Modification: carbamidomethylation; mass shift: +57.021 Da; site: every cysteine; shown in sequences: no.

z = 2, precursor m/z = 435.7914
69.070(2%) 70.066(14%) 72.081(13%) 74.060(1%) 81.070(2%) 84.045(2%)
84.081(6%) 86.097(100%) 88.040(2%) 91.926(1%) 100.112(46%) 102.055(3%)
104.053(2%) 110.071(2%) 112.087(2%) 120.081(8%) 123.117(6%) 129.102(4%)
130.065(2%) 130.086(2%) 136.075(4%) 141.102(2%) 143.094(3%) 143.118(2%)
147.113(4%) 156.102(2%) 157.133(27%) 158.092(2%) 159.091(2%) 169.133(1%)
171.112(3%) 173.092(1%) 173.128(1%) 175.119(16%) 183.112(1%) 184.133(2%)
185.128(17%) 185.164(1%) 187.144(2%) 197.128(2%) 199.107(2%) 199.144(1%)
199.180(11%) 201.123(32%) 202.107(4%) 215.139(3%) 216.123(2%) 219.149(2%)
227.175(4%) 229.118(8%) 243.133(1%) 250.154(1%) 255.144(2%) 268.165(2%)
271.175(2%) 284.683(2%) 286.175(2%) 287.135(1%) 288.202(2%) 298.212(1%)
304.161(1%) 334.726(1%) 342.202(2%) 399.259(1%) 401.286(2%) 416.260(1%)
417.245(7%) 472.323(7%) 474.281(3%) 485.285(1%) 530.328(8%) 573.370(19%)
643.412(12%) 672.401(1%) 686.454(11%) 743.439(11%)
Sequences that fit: {"ALITALIR": 0.50, "AILTALLR": 0.50}
What each peak is (top candidate): imm. T = 74.060; imm. L/I = 86.097; imm. R-NH3 = 112.087; a2 = 157.133; y1-NH3 = 158.092; TA internal = 173.092; y1 = 175.119; b2 = 185.128; IT-CO internal = 187.144; IT-H2O internal = 197.128; LI-CO internal = 199.180; IT internal = 215.139; LI internal = 227.175; ITA-H2O internal = 268.165; y2-NH3 = 271.175; ITA internal = 286.175; y2 = 288.202; b3 = 298.212; y6-H2O 2+ = 334.726; b4 = 399.259; y3 = 401.286; y4 = 472.323; y5 = 573.370; y6 = 686.454

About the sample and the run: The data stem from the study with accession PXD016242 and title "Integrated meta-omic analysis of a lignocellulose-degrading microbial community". Sample details: organism: SEM1b microbial consortium (Ruminiclostridium thermocellum, Coprothermobacter proteolyticus, Methanothermobacter thermautotrophicus and others); material: cells from culture; medium: spruce cellulose medium; time: 18 h. The peptides come from proteins digested with trypsin. The fragmentation method was HCD, and the measurements were made on Q Exactive.